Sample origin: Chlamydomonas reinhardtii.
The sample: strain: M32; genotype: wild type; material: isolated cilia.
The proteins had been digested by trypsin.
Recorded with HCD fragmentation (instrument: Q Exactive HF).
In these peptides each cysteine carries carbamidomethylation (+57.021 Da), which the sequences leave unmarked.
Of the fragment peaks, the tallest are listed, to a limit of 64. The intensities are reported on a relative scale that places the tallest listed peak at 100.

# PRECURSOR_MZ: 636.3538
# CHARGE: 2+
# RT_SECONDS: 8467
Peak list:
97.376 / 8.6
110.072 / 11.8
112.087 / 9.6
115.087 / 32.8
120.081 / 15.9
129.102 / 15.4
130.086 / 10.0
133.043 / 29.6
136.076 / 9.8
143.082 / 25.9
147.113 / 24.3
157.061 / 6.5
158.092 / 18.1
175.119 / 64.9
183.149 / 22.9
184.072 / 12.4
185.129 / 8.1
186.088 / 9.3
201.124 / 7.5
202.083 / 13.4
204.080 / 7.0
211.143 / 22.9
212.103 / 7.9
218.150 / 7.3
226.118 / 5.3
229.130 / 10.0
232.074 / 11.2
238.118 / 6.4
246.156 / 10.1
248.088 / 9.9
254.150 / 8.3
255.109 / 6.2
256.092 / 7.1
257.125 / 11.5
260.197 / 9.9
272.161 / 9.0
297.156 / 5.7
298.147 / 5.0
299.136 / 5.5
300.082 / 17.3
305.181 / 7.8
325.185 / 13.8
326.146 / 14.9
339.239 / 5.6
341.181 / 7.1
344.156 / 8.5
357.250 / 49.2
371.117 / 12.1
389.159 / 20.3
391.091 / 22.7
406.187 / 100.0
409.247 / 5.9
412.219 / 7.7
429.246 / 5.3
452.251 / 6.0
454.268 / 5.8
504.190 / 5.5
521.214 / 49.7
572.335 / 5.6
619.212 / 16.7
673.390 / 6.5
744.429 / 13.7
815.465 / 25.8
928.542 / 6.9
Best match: AANSLAATTNPLK
Match confidence: firm
Runners-up: none
Formula: C54H94N16O19
Calculated monoisotopic mass: 1270.6881 Da
Precursor mass error: +3.9 ppm
Intensity explained: 33%
Precursor neutral mass: 1270.693 Da
Termini: one end was not made by the enzyme
Peak assignments: {"a2+": 115.09, "y1-H2O+": 129.10, "y1-NH3+": 130.09, "b2+": 143.08, "y1+": 147.11, "a3+": 229.13, "int. SLA-H2O": 254.15, "b3+": 257.13, "y2+": 260.20, "int. SLA": 272.16, "int. NPL": 325.19, "b4-H2O+": 326.15, "y3-H2O+": 339.24, "b4+": 344.16, "y3+": 357.25, "y4-NH3+": 454.27, "y5+": 572.34, "y6+": 673.39, "y7+": 744.43, "y8+": 815.47, "y9+": 928.54}